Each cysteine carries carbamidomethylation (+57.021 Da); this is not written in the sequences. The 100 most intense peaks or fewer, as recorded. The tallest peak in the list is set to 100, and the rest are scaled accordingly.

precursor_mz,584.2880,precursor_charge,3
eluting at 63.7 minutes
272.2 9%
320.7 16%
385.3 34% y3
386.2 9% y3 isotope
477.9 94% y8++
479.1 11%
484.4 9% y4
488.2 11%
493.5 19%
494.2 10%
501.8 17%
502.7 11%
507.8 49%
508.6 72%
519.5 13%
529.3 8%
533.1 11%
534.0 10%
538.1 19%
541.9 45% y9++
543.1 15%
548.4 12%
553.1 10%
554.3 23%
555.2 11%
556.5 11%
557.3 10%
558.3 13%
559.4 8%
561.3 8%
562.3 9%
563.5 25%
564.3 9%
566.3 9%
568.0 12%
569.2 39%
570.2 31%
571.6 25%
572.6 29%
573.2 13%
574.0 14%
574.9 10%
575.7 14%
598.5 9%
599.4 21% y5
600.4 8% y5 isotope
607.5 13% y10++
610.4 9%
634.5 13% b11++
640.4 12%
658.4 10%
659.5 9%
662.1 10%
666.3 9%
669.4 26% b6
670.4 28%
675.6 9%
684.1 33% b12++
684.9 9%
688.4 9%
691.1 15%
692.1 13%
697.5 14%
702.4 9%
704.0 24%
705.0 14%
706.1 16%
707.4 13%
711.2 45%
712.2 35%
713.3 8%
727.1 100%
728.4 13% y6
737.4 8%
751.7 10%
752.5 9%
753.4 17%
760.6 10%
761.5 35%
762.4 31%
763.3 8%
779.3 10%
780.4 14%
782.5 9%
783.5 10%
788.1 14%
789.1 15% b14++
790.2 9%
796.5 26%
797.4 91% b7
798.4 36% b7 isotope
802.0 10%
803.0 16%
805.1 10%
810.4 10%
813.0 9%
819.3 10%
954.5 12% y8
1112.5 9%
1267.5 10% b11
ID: YGFGLMQPEEDVPIR (secure, 99%)
Mods: none
Molecular formula: C79H119N19O24S
Theoretical neutral mass: 1749.8396 Da
Precursor mass error: +1.5 ppm
Matched intensity: 26%
From protein: Prostacyclin synthase (Ptgis, O35074)
Neutral mass: 1749.842 Da

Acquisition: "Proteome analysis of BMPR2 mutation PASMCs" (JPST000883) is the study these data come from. Derived from Mus musculus. The peptides result from digestion with trypsin. Data acquired on Orbitrap Fusion ETD. Fragment tolerance: 0.5 m/z.